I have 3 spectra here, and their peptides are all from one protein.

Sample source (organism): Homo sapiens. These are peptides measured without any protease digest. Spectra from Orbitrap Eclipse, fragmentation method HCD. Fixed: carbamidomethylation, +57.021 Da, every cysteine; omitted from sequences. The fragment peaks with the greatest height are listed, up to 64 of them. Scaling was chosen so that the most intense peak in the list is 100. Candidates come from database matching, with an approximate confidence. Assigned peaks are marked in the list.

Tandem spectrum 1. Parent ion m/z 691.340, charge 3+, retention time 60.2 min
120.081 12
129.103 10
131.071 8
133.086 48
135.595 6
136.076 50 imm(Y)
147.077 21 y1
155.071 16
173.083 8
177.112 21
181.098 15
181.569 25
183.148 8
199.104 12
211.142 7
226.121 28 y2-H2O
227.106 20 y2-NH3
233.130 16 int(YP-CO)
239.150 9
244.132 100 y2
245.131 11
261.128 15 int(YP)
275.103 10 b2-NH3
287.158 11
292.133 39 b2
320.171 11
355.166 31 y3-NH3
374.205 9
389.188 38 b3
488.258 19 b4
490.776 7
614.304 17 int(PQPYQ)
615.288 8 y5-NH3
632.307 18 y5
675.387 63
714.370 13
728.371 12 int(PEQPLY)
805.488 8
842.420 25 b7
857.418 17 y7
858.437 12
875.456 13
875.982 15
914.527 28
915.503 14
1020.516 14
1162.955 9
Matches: {"YQPVPEQPLYPQPYQPQ": "very high"}

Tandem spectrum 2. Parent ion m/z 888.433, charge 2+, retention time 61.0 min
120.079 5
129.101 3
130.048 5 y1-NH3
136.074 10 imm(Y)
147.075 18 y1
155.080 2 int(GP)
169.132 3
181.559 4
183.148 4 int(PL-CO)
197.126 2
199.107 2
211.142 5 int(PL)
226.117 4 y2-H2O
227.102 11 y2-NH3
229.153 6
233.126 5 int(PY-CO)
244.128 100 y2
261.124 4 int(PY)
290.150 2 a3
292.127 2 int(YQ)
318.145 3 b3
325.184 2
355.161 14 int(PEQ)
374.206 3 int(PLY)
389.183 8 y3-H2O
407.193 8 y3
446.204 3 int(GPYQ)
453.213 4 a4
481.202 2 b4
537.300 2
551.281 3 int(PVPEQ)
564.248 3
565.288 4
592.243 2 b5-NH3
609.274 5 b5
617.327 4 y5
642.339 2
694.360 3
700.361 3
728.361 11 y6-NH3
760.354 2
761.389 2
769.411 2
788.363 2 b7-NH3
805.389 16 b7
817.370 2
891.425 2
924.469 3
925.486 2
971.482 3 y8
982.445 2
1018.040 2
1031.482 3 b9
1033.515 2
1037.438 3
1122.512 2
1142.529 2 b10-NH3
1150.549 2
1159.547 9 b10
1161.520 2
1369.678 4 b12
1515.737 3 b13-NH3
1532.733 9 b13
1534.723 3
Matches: {"YGPYQPVPEQPLYPQ": "very high"}

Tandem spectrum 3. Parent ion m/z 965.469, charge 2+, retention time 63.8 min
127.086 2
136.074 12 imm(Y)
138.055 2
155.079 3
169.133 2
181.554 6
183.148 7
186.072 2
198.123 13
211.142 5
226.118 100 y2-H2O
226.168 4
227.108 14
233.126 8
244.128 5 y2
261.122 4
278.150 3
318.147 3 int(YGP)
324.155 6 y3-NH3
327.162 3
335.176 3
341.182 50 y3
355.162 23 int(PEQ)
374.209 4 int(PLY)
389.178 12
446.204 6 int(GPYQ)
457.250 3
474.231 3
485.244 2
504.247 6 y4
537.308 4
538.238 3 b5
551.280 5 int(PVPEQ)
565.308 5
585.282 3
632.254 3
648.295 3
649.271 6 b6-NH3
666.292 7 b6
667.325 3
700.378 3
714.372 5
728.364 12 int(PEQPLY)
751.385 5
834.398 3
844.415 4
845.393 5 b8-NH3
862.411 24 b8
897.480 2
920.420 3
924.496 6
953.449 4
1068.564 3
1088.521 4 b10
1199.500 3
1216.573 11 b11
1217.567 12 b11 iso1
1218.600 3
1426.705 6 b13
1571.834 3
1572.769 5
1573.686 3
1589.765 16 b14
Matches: {"GYGPYQPVPEQPLYPQP": "very high"}

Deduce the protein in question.
Statherin (STATH, P02808).

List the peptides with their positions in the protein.
GYGPYQPVPEQPLYPQP (36-52), YGPYQPVPEQPLYPQ (37-51), YQPVPEQPLYPQPYQPQ (40-56).

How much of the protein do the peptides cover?
Of the 62 residues in the protein, the peptides cover 21, or 34%.